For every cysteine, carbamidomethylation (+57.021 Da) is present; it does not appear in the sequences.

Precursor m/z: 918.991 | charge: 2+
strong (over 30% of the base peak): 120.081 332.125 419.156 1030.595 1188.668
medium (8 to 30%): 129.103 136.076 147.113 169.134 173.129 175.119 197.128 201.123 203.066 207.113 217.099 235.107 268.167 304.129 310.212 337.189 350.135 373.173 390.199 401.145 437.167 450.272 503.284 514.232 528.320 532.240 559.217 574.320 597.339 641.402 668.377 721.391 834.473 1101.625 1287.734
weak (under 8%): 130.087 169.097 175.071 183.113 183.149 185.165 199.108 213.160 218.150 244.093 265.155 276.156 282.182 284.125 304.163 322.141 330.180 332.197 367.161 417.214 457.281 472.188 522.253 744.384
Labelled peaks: 120.08 imm F, 129.10 y1-H2O, 130.09 y1-NH3, 147.11 y1, 169.10 int. AP, 169.13 int. PV-CO, 173.13 int. SI-CO, 175.07 a2, 183.11 int. SI-H2O, 185.17 int. IV-CO, 197.13 int. PV, 201.12 int. SI, 203.07 b2, 207.11 int. SF-CO, 213.16 int. IV, 217.10 int. SF-H2O, 235.11 int. SF, 244.09 int. NE, 268.17 int. APV, 276.16 y2, 310.21 int. PVL, 322.14 a3, 332.13 b3-H2O, 332.20 int. LFA, 350.14 b3, 373.17 y3-NH3, 390.20 y3, 419.16 b4-H2O, 437.17 b4, 457.28 int. PVLF, 503.28 y4, 528.32 int. PVLFA, 532.24 b5-H2O, 574.32 y5, 641.40 int. PVLFAI, 721.39 y6, 834.47 y7, 1030.60 y9, 1101.63 y10, 1188.67 y11, 1287.73 y12
Assignment: DSFSIVSAPVLFAINEK
ID confidence: confident, 99%
Modifications: none; Theoretical neutral mass: 1835.9669 Da; Cleavages seen: 14 of 16; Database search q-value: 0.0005; Stretches of unproven order: D1-S2, P9-V10

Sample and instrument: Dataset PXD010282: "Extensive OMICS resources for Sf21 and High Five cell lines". The study covers Spodoptera frugiperda and Trichoplusia ni. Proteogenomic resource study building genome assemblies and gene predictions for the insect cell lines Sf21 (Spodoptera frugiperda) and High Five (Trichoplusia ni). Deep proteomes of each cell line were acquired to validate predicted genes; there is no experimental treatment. Recorded for this sample: strain: Sf21; material: cells; extract: tryptic peptides, high pH reversed-phase prefractionated; method: MaxQuant Andromeda peak list, HCD FTMS. The peptides result from digestion with trypsin. Fragment peaks have been charge-reduced to 1+ wherever their charge could be determined.